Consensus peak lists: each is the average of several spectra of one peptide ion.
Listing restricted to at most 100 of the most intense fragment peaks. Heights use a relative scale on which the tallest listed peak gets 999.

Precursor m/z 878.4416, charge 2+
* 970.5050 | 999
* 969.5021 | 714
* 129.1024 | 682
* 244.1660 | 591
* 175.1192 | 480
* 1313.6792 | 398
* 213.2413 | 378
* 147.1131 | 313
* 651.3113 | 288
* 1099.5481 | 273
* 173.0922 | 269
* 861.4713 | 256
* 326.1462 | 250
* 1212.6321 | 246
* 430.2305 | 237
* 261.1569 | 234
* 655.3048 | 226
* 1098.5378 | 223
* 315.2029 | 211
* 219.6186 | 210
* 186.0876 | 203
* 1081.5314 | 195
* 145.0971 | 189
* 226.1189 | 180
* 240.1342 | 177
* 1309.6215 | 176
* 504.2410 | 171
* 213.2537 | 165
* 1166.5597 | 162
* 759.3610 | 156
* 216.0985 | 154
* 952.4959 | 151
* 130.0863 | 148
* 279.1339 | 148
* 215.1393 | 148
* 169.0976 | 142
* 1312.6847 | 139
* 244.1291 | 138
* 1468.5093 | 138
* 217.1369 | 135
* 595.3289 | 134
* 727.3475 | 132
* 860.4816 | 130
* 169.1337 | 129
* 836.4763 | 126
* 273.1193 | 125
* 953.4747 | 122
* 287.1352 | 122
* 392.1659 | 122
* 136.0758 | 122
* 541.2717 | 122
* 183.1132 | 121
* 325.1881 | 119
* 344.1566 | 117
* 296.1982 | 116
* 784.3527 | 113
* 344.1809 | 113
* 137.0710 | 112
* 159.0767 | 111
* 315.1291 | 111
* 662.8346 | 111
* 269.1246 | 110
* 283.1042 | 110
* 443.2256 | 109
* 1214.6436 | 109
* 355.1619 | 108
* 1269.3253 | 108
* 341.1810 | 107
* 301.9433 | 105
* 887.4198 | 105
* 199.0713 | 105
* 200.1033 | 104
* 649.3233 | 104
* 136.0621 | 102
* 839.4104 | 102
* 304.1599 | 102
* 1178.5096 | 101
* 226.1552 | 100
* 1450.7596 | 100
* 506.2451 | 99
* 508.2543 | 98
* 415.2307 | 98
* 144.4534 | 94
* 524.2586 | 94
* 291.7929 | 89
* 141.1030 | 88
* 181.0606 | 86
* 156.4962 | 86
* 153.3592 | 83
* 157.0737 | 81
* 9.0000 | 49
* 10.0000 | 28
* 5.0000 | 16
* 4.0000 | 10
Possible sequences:
1) ANTGVTLEPIN(deam)SQN(deam)APK, near certain
Mods: deamidation on N11 and deamidation on N14 | Calculated monoisotopic mass: 1754.8687 Da | Bond coverage: 8 of 16
Explained peaks: 129.1024 (y1-H2O); 244.1660 (y2); 147.1131 (y1); 326.1462 (b4-H2O); 430.2305 (y4); 315.2029 (y3); 186.0876 (b2); 1309.6215 (b13-NH3); 130.0863 (y1-NH3); 273.1193 (int. NTG); 287.1352 (b3); 344.1566 (b4); 344.1809 (int. TLE); 315.1291 (int. QN(deam)A); 269.1246 (b3-H2O); 443.2256 (b5); 226.1552 (y2-H2O); 415.2307 (a5)

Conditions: The biological material was derived from Escherichia coli. MS/MS fragmentation: HCD.